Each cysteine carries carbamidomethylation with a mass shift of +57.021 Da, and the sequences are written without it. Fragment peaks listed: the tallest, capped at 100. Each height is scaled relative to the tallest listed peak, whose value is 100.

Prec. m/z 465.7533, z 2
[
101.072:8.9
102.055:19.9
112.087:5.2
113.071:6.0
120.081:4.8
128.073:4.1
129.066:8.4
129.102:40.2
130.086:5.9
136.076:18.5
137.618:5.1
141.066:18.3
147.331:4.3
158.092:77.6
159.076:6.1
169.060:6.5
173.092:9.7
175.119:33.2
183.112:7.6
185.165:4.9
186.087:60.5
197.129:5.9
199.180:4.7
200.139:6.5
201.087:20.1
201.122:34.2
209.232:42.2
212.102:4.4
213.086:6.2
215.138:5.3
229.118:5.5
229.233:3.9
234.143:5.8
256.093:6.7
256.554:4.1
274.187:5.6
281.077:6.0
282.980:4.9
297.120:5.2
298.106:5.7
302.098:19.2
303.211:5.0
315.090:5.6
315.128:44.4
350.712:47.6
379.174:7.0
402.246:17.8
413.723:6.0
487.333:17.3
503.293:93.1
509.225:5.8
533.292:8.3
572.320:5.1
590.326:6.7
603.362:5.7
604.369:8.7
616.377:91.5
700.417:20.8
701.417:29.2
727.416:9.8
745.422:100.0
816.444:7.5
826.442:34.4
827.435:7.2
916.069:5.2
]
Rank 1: NAEITQVR, 99%
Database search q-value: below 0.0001; Observed mass: 929.492 Da; Order taken from the database: N1-A2
Peak identities: Q immonium 101.072; E immonium 102.055; R-17 immonium 112.087; a2 158.092; b2-17 169.060; internal AE-28 173.092; y1 175.119; b2 186.087; internal IT-18 197.129; internal AE 201.087; internal IT 215.138; y2 274.187; b3-18 297.120; b3-17 298.106; b3 315.128; y3 402.246; y4 503.293; y5 616.377; y6-18 727.416; y6 745.422

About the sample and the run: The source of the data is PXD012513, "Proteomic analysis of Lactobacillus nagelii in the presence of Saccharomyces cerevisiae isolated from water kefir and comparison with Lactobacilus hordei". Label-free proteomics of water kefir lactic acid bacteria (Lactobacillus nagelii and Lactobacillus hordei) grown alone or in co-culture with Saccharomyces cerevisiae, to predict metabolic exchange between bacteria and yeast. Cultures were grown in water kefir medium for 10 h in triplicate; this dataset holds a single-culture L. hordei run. enzyme=trypsin. The instrument in this experiment was Q Exactive HF; ions were fragmented by HCD.